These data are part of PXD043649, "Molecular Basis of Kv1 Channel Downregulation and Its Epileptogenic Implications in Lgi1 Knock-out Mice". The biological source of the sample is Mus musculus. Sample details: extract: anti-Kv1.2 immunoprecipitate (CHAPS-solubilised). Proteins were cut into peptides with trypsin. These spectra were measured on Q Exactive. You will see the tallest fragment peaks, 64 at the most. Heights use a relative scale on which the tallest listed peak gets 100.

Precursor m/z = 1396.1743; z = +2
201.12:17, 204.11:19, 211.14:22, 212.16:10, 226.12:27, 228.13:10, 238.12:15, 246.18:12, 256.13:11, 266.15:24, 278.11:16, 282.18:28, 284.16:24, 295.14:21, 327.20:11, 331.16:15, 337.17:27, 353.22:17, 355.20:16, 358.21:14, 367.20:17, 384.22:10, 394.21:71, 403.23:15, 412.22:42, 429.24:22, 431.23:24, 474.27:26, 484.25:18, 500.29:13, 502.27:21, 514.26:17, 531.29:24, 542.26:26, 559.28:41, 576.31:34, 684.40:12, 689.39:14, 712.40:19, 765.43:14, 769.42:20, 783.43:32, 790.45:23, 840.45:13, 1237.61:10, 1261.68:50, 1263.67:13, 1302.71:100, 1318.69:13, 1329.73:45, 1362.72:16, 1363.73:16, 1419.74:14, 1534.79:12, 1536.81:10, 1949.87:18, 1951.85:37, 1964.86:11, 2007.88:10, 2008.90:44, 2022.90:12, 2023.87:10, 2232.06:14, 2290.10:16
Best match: APSVFPLAPC[Carbamidomethyl]C[Carbamidomethyl]GD[Carbamidomethyl]TPSSTVTLGC[Carbamidomethyl]LVK
Estimated probability: 30%
Alternative assignments: [Carbamidomethyl]-APSVFPLAPC[Carbamidomethyl]C[Carbamidomethyl]GDTPSSTVTLGC[Carbamidomethyl]LVK (prob. 5%)
The site of the modification is ambiguous.
Neutral mass: 2790.334 Da
Fragment annotation (first sequence): 228.13 (a3), 238.12 (b3-18), 246.18 (y2), 256.13 (b3), 266.15 (internal-PSV-18), 282.18 (internal-PLA), 284.16 (internal-PSV), 327.20 (a4), 355.20 (b4), 358.21 (internal-FPL), 429.24 (internal-FPLA), 431.23 (internal-PSVF), 474.27 (a5), 484.25 (b5-18), 502.27 (b5), 576.31 (y5), 689.39 (y6), 712.40 (b7), 765.43 (b8-18), 783.43 (b8), 790.45 (y7), 1261.68 (y12), 1362.72 (y13), 1363.73 (y13+i), 1534.79 (y14), 2008.90 (y18), 2290.10 (y21)